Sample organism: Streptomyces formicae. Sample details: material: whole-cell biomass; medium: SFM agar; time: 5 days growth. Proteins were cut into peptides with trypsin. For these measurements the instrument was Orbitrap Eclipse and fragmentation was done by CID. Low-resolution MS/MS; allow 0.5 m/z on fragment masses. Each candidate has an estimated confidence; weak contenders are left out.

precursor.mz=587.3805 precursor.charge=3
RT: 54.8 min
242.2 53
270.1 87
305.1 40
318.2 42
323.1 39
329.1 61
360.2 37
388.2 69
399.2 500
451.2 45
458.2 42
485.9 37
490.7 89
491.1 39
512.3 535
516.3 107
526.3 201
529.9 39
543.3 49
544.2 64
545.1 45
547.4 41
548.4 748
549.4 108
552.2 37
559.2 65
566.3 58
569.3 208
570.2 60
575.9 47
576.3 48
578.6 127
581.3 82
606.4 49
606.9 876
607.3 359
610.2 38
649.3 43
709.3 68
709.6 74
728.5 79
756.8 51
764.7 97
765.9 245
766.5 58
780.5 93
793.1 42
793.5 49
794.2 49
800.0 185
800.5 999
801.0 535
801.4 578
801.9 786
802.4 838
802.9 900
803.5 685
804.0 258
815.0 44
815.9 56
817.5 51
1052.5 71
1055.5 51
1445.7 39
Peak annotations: 451.2 = y1 | 548.4 = y2 | 490.7 = y3^2+ | 526.3 = y4^2+ | 575.9 = y5^2+ | 649.3 = y6^2+ | 610.2 = b3 | 709.6 = b4 | 780.5 = b5 | 606.9 = b6^2+ | 581.3 = precursor-18^3+ | 549.4 = y2 M+1
Match: (+304.21)-GTFVAK(+304.21)PK(+304.21) (90%)
Mods: a TMTpro tag on the N-terminus, a TMTpro tag on K6 and a TMTpro tag on K8
Elemental formula: C64[13C]21H141N13[15N]6O19
Theoretical neutral mass: 1759.1178 Da
Error: +1.1 ppm
Matched intensity: 20%
Bond coverage: 6 of 7
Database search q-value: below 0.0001